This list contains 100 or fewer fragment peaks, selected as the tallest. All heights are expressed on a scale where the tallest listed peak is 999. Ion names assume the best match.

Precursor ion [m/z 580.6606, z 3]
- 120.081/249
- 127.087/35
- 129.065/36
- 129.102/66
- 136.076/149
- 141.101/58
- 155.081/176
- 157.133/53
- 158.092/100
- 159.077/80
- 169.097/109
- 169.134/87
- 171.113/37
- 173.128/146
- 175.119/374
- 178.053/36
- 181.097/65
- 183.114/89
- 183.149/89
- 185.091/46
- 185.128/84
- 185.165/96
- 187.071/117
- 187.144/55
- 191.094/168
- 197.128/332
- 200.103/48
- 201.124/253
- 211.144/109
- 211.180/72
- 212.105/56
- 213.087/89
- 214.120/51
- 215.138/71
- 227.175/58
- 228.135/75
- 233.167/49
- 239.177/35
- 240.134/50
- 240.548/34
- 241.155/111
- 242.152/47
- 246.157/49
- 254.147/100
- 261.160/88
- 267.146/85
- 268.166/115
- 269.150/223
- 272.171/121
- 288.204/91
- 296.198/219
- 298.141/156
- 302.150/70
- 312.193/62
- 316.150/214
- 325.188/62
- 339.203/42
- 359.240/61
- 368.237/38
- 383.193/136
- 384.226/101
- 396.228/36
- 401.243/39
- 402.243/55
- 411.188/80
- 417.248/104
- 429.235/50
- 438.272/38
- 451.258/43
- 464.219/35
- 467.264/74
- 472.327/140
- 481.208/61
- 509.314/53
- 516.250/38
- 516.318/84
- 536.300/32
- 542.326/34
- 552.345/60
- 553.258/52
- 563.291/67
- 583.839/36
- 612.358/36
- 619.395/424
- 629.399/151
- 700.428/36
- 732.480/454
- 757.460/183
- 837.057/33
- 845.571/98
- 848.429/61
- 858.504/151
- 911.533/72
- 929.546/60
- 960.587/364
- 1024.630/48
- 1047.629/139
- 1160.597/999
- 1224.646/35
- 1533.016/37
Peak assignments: y1-NH3 at 158.092; a2 at 159.077; y1 at 175.119; b2 at 187.071; y2 at 288.204; y3 at 417.248; y4 at 516.318; y12-H2O++ at 583.839; y5 at 629.399; y6 at 700.428; y7 at 757.460; y8 at 858.504; y9-H2O at 911.533; y9 at 929.546; y10-H2O at 1024.630; b14 at 1224.646
Likeliest peptide: GELNAAAALATGALVELR
ID confidence: 99%
Chemical formula: C75H130N22O25
Calculated mass: 1738.9577 Da
Error: +1.3 ppm
Share of listed intensity explained: 16%
Backbone bonds with an ion: 10 of 17
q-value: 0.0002
From protein: DUF885 domain-containing protein (SRIMR7_37235, A0ABY3ZEA7)
Protein positions: 199-216
Organism: Streptomyces rimosus

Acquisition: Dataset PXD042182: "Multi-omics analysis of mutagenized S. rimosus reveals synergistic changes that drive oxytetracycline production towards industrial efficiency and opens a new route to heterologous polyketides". The biological source of the sample is Streptomyces rimosus subsp. rimosus. Sample conditions: material: cells. The peptides result from digestion with trypsin. Tandem mass spectra were obtained on Q Exactive HF. Fragments with a clear isotope pattern were recalculated as singly charged ions.